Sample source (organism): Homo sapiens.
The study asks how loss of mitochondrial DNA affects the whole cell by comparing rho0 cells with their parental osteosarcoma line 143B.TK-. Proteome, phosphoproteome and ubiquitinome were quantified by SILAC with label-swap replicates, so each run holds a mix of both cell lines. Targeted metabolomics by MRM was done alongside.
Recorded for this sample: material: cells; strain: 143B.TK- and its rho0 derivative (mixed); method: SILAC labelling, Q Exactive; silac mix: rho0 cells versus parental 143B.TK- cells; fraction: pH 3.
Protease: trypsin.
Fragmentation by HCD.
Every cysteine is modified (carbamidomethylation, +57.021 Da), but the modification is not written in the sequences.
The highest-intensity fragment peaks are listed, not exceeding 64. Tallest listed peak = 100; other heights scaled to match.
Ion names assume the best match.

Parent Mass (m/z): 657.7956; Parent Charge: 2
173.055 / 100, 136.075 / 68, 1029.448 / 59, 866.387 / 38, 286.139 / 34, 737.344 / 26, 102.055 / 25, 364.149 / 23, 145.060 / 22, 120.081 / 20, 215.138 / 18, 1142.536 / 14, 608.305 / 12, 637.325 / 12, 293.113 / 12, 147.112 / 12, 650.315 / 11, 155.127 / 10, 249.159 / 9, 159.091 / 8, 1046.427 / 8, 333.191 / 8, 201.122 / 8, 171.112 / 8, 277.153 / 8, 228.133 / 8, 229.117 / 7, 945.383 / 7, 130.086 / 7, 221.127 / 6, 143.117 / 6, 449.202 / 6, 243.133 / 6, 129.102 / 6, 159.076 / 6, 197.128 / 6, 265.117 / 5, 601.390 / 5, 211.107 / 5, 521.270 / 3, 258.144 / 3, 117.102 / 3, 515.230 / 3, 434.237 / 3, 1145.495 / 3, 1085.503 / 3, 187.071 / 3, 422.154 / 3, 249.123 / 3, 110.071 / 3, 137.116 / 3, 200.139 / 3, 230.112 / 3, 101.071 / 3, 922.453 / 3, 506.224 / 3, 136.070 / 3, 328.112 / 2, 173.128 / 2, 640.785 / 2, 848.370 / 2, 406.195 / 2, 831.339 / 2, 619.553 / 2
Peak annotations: 147.112 -> y(1) | 333.191 -> y(2) | 434.237 -> y(3) | 521.270 -> y(4) | 608.305 -> y(5) | 737.344 -> y(6) | 866.387 -> y(7) | 1029.448 -> y(8) | 515.230 -> y(8)^2+ | 1142.536 -> y(9) | 173.055 -> b(1) | 286.139 -> b(2) | 449.202 -> b(3) | 129.102 -> y(1)-H2O | 130.086 -> y(1)-NH3 | 848.370 -> y(7)-H2O | 506.224 -> y(8)-H2O^2+ | 145.060 -> a(1) | 258.144 -> a(2) | 249.159 -> int(IY-CO) | 265.117 -> int(YE-CO) | 277.153 -> int(IY) | 293.113 -> int(YE) | 406.195 -> int(IYE) | 422.154 -> int(YEE) | 102.055 -> imm(E) | 136.075 -> imm(Y) | 159.091 -> imm(W)
Assignment: [Carbamyl]-EIYEESSTWK
Certainty: confident
PTMs: carbamylation on the N-terminus
Formula: C58H83N13O22
Theoretical neutral mass: 1313.5776 Da
Precursor error: -0.7 ppm
Share of listed intensity explained: 69%
Neutral mass: 1313.577 Da